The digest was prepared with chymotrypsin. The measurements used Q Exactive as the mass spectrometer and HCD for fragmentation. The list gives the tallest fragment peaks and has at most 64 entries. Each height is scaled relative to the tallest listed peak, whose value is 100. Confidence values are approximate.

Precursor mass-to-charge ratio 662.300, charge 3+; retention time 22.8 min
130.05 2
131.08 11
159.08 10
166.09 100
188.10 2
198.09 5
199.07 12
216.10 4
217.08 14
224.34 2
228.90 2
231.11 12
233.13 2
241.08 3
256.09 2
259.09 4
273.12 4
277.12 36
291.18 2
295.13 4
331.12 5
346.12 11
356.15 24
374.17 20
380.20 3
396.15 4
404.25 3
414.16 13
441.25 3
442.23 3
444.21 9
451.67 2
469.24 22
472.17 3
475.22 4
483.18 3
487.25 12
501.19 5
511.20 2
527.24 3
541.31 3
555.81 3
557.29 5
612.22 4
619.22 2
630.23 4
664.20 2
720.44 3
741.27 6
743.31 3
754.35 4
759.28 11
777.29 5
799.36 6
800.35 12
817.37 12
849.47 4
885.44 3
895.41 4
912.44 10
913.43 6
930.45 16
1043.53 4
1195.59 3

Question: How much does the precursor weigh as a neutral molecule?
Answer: 1983.878 Da [(m/z − 1.00728) × 3].

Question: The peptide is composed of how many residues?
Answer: It has 19 residues.

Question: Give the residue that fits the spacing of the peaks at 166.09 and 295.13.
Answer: The residue matching the gap of 129.04 is glutamate (E), residue mass 129.04.

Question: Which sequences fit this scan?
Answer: SANTISDQLLGTGSESEEF
How sure: firm, 99%
Lower-ranked matches: none

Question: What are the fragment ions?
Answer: 166.09 = y1, 295.13 = y2, 511.20 = y4, 159.08 = b2, 273.12 = b3, 374.17 = b4, 487.25 = b5, 817.37 = b8, 930.45 = b9, 1043.53 = b10, 277.12 = y2-18, 256.09 = b3-17, 356.15 = b4-18, 469.24 = b5-18, 799.36 = b8-18, 800.35 = b8-17, 912.44 = b9-18, 913.43 = b9-17, 131.08 = a2, 188.10 = internal-NT-28, 198.09 = internal-NT-18, 199.07 = internal-SE-18, 216.10 = internal-NT, 217.08 = internal-SE, 241.08 = internal-EE-18, 259.09 = internal-EE, 331.12 = internal-SDQ, 346.12 = internal-ESE, 444.21 = internal-ISDQ

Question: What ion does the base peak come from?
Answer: Ion: y1. m/z: 166.09. Corresponds to the last residue (F), charge 1+.

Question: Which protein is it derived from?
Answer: ADAMTS-like protein 2 (Adamtsl2, Q7TSK7), residues 461 to 479.

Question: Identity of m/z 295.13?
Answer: m/z 295.13 is identified as y2, representing the last 2 residues (EF), charge 1+.

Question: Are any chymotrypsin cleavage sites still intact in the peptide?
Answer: It contains 2, located after L9 and L10.